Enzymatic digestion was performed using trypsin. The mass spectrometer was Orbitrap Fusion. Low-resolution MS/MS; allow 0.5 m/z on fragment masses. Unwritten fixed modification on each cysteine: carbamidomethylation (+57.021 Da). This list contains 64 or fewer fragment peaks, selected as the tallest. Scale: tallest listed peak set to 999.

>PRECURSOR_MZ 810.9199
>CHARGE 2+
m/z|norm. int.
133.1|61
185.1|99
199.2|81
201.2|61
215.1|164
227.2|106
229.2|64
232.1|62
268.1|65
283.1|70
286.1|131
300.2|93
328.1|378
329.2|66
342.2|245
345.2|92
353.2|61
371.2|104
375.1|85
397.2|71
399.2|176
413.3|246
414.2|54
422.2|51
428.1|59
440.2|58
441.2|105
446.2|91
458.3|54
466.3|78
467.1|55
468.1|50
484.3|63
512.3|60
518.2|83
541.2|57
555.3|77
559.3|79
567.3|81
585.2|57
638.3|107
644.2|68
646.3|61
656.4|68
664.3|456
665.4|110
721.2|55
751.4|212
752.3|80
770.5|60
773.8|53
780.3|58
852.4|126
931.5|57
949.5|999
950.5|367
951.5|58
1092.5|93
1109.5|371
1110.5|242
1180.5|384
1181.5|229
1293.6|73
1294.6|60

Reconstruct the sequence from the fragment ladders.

For precursor m/z 810.9199 and charge 2+: neutral mass 1619.825 Da.

y series, read from the C-terminus, beginning at water plus a proton (19.018):
y 466.3: +447.3 = residues left unassigned
y 567.3: +101.0 = T
y 664.3: +97.0 = P
y 751.4: +87.1 = S
y 852.4: +101.0 = T
y 949.5: +97.1 = P
y 1109.5: +160.0 = C(+57.02)
y 1180.5: +71.0 = A
y 1293.6: +113.1 = L/I
MH+ - last y ion: 327.2 = residues left unassigned

b ladder as read from the N-terminus, with a proton (1.007) as the base:
b2 215.1: +214.1 = tentatively D + V, or L/I + T, order unknown
b3 328.1: +113.0 = L/I
b4 441.2: +113.1 = L/I
b5 512.3: +71.1 = A

These singly charged ions give only part of the sequence: [gap 214.1]LLACPTSPT[gap 447.3]. L stands for leucine or isoleucine, which have the same mass.

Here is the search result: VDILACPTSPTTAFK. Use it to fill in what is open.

- VD: calculated 214.095, observed 214.1
- TAFK: calculated 447.248, observed 447.3
Calculated mass 1619.823 Da; observed 1619.825 Da.

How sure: firm, 99%
Peaks accounted for:
215.1 → b2
300.2 → a3
328.1 → b3
413.3 → a4
441.2 → b4
466.3 → y4
484.3 → a5
512.3 → b5
555.3 → y10(2+)
567.3 → y5
638.3 → y12-H2O(2+)
646.3 → y6-H2O
664.3 → y6
665.4 → y6 isotope
751.4 → y7
752.3 → y7 isotope
852.4 → y8
931.5 → y9-H2O
949.5 → y9
950.5 → y9 isotope
1092.5 → y10-NH3
1109.5 → y10
1110.5 → y10 isotope
1180.5 → y11
1181.5 → y11 isotope
1293.6 → y12
1294.6 → y12 isotope